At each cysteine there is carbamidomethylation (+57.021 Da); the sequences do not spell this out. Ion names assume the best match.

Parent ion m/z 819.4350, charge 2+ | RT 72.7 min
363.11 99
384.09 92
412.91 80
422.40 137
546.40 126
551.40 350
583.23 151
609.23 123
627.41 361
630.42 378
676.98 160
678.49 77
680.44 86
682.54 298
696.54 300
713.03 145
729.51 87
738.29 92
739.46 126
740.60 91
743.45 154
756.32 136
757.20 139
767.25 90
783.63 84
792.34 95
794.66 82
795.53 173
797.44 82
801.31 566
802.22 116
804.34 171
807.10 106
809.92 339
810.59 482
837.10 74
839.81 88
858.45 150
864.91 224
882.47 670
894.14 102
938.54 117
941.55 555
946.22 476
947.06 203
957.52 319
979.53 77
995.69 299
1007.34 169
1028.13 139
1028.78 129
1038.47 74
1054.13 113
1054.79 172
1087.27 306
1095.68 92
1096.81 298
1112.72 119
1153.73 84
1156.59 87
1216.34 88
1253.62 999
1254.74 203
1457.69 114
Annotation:
422.40 → y3
551.40 → y4
682.54 → y5
795.53 → y6
882.47 → y7
995.69 → y8
1096.81 → y9
676.98 → y12²⁺
756.32 → b8
1457.69 → b14
739.46 → b8-NH3
938.54 → b10-H2O
810.59 → precursor-H2O²⁺
ID: GEVAGQTLSLMEQLR(+6)
Certainty: confident, 99%
Monoisotopic mass: 1636.8550 Da | Error: +0.3 ppm | Backbone bonds with an ion: 9 of 14 | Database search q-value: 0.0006 | Precursor neutral mass: 1636.855 Da | Order not shown by the fragments: G1-V3, A4-Q6, Q13-L14

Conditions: The specimen is from Mus musculus. Recorded for this sample: strain: TtT/GF; material: cultured cells; silac mix: vehicle (light) and SB431542 TGFβ receptor I inhibitor (heavy); fraction: fraction 3. The proteins were cleaved with trypsin. Instrument of acquisition: LTQ Orbitrap. Fragment m/z values are accurate only to about 0.5.